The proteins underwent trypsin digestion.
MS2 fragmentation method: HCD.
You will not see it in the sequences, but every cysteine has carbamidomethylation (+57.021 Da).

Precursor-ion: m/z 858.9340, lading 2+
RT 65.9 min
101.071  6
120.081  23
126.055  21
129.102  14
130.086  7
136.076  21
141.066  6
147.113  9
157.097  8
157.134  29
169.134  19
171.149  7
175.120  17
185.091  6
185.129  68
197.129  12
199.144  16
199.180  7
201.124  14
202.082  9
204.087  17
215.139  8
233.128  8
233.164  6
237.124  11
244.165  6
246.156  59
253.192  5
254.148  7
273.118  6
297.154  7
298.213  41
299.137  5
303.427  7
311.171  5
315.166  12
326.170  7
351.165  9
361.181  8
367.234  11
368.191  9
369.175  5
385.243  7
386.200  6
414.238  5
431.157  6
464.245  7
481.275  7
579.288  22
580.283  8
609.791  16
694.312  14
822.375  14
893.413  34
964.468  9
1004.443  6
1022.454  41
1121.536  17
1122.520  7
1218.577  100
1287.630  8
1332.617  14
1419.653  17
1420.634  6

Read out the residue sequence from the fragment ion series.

The neutral mass calculated from the precursor m/z 858.9340 and charge 2+ is 1715.853 Da.

We read the y series from the C-terminus, starting from water plus a proton (19.018):
y1 175.120: +156.102 = R
y2 246.156: +71.036 = A
y3 361.181: +115.025 = D
y5 579.288: +218.107 = tentatively A + F, order unknown
y6 694.312: +115.024 = D
y7 822.375: +128.063 = Q
y8 893.413: +71.038 = A
y9 1022.454: +129.041 = E
y11 1218.577: +196.123 = tentatively P + V, order unknown
y12 1332.617: +114.040 = N
y13 1419.653: +87.036 = S
Last y -> MH+ (whole peptide): 297.21 = a gap, not read here

The b series is read from the N-terminus and starts from a proton (1.007):
b2 185.129: +184.122 = tentatively A + L/I, order unknown
b3 298.213: +113.084 = L/I
b4 385.243: +87.030 = S

So far the sequence reads <gap 184.122>LSN<gap 196.123>EAQD<gap 218.107>DAR, with masses in place of the unread parts. L is written for L/I.

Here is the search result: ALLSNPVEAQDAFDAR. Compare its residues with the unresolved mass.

The gap of 184.122 is AL, calculated 184.121.
The gap of 196.123 is PV, calculated 196.121.
The gap of 218.107 is AF, calculated 218.106.
The peptide's calculated mass is 1715.848 Da.

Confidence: very high, 99%
Peak identities: {"175.120": "y1", "246.156": "y2", "361.181": "y3", "579.288": "y5", "694.312": "y6", "822.375": "y7", "893.413": "y8", "1022.454": "y9", "1218.577": "y11", "609.791": "y11++", "1332.617": "y12", "1419.653": "y13", "185.129": "b2", "298.213": "b3", "385.243": "b4", "1004.443": "y9-H2O", "367.234": "b4-H2O", "481.275": "b5-H2O", "157.134": "a2", "169.134": "int. PV-CO", "197.129": "int. PV", "201.124": "int. LS", "202.082": "int. SN", "297.154": "int. LSN-H2O", "299.137": "int. SNP", "311.171": "int. NPV", "315.166": "int. LSN", "326.170": "int. PVE", "101.071": "imm Q", "120.081": "imm F"}